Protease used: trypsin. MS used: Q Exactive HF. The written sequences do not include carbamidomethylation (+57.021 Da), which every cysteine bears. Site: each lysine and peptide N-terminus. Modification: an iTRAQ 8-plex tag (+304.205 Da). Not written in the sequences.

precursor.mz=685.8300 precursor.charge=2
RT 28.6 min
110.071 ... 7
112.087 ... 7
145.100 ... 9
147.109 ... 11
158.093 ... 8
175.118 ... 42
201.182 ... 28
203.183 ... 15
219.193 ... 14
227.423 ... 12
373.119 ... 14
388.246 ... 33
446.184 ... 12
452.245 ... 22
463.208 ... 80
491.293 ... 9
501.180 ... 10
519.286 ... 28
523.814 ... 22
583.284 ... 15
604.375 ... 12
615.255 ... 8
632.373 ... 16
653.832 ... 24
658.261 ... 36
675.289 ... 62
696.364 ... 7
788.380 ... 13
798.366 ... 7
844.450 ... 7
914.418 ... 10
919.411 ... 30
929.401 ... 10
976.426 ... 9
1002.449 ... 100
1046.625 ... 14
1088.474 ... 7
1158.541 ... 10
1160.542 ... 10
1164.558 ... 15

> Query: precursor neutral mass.
1369.645 Da, obtained as 2 × (m/z − 1.00728).

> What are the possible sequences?
M[Oxidation]MIPDCQR (prob. 0.98)

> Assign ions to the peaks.
112.087 = imm. R-NH3; 158.093 = y1-NH3; 175.118 = y1; 373.119 = internal-PDC; 446.184 = y3-NH3; 452.245 = b1; 463.208 = y3; 519.286 = b2-CH4SO; 583.284 = b2; 632.373 = b3-CH4SO; 653.832 = p-CH4SO²⁺; 658.261 = y5-NH3; 675.289 = y5; 696.364 = b3; 788.380 = y6; 844.450 = b5-CH4SO; 919.411 = y7

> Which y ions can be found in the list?
y1, y3, y5, y6 and y7.

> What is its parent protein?
Tubulin-specific chaperone A (TBCA, A0A452FI28), residues 62 to 69.

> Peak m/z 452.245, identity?
What appears at m/z 452.245 is b1, namely the first residue (M), charge 1+.

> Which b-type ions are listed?
b1, b2 and b3.